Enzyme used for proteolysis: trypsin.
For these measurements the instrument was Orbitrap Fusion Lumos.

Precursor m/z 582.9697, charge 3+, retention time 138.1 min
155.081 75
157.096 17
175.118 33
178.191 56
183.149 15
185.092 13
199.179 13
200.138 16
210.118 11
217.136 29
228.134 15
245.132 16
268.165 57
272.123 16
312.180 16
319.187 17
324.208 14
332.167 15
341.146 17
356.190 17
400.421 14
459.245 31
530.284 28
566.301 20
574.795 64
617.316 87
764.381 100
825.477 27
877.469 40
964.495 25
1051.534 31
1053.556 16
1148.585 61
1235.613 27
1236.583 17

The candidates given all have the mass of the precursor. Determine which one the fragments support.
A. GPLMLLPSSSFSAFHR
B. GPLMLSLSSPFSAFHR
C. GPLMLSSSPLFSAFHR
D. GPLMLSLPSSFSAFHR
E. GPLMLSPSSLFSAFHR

Candidate E, GPLMLSPSSLFSAFHR. How many b and y ions does each candidate match? 9 for A, 11 for B, 12 for C, 11 for D and 14 for E.

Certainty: 99%
Annotated peaks:
- 155.081: b2
- 157.096: SP-CO internal
- 175.118: y1
- 185.092: SP internal
- 217.136: LM-CO internal
- 245.132: LM internal
- 268.165: b3
- 272.123: SPS internal
- 312.180: y2
- 459.245: y3
- 530.284: y4
- 574.795: y10²⁺
- 617.316: y5
- 764.381: y6
- 877.469: y7
- 964.495: y8
- 1051.534: y9
- 1148.585: y10
- 1235.613: y11